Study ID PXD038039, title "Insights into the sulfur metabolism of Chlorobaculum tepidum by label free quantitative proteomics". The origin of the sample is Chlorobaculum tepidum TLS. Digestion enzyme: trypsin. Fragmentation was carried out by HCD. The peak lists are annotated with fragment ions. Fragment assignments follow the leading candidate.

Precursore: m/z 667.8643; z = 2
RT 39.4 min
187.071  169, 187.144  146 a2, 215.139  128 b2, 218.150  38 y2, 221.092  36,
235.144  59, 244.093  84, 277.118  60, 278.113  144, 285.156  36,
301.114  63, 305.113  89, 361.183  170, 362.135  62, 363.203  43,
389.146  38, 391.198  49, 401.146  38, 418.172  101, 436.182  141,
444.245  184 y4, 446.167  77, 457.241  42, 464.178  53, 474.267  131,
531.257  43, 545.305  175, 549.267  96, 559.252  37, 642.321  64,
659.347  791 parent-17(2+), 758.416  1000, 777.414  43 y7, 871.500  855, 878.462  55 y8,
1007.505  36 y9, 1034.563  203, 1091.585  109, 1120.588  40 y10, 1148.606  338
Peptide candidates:
* TLLETGYIPEAK - 0.99
PTMs: none
Calculated mass: 1333.7129 Da
Precursor error: +0.8 ppm
Matched intensity: 24%
Protein match: Glycosyl transferase (CT0226, Q8KFU5)
Neutral mass: 1333.714 Da
Residues the ladder does not order: T1-L2, G6-I8, P9-E10, A11-K12
Likely also present: GEGGYLVNALGER/2 at m/z 667.84, with b2 187.071; b3 244.093; b4 301.114; y3 361.183; b5 464.178; y4 474.267; y5 545.305; y7 758.416; y8 871.500; y9 1034.563; y10 1091.585; y11 1148.606